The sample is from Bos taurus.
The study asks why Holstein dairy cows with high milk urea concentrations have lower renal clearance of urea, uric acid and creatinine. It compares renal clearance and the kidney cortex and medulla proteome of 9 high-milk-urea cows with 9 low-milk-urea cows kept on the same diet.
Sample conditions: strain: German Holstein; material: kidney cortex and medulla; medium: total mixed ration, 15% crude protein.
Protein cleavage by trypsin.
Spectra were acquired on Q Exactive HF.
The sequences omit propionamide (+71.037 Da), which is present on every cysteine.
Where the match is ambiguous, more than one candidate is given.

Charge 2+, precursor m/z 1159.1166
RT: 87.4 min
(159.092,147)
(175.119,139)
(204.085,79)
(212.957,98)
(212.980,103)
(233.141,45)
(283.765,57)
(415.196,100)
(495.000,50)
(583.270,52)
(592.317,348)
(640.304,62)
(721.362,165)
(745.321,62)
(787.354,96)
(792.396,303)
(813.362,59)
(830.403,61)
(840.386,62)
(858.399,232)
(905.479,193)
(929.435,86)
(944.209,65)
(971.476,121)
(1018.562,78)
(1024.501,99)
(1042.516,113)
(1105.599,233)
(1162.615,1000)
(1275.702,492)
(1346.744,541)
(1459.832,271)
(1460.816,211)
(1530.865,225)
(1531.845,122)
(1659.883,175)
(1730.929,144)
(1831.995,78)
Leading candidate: LDWATAEALALGSLLAEGFNVR
Confidence: 99%
Calculated mass: 2316.2114 Da
Error: +3.1 ppm
Matched intensity: 83%
Protein's organism: Bos taurus
Measured neutral mass: 2316.219 Da
Peak labels: y1 175.119; y5 592.317; y6 721.362; y7 792.396; y8 905.479; y9 1018.562; y10 1105.599; y11 1162.615; y12 1275.702; y13 1346.744; y14 1459.832; y15 1530.865; y16 1659.883; y17 1730.929; y18 1831.995; b3 415.196; b7 787.354; b8 858.399; b9 971.476; b10 1042.516; b6-18 640.304; b8-18 840.386; b10-18 1024.501; a8 830.403; imm W 159.092